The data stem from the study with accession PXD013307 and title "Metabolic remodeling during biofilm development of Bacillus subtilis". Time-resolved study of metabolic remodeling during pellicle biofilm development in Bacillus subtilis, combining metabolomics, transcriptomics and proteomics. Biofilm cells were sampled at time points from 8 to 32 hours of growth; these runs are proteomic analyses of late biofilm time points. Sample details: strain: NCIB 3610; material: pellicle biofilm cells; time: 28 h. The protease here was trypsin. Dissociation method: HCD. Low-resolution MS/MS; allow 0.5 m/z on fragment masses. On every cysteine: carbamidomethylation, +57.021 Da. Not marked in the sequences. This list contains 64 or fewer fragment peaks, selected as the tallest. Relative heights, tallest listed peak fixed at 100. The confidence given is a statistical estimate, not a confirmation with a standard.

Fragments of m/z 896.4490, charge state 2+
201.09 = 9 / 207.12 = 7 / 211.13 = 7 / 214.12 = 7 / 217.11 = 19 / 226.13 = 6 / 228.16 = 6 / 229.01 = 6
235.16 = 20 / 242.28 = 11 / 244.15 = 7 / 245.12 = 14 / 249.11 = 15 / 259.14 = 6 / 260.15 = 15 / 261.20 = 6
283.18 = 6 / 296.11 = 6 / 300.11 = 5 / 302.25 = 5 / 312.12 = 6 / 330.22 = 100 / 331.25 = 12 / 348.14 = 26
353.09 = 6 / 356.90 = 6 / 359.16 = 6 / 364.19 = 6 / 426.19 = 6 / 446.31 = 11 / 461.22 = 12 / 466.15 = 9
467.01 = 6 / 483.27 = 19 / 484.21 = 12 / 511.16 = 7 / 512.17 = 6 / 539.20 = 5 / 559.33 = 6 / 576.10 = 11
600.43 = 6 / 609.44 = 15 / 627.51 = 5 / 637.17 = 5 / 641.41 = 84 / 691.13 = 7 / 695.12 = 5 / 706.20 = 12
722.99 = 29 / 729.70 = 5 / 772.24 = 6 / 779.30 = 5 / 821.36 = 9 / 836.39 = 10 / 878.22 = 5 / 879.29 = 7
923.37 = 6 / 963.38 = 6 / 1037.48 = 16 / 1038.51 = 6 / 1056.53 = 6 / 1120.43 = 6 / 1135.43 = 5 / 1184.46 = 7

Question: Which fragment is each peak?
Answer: {"260.15": "y2 +IK", "359.16": "y3 +V", "446.31": "y4 +S", "559.33": "y5 +I", "706.20": "y6 +F", "821.36": "y7 +D", "1037.48": "y9 +TD", "1184.46": "y10 +M[+15.9949]", "641.41": "y11++ +P", "722.99": "y12++ +Y", "779.30": "y13++ +L", "235.16": "b2 +FS", "348.14": "b3 +L", "511.16": "b4 +Y", "242.28": "y2-H2O", "217.11": "b2-H2O", "330.22": "b3-H2O", "207.12": "a2", "483.27": "a4", "1038.51": "y9 iso1"}

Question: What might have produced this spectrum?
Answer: FSLYPM[+15.9949]TDDFISVIK
ID confidence: almost certain, 99%

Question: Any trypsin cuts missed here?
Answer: No, none.

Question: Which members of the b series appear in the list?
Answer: b2, b3 and b4.

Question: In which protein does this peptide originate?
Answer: Putative HMP/thiamine-binding protein YkoF (ykoF, O34911), residues 15 to 29.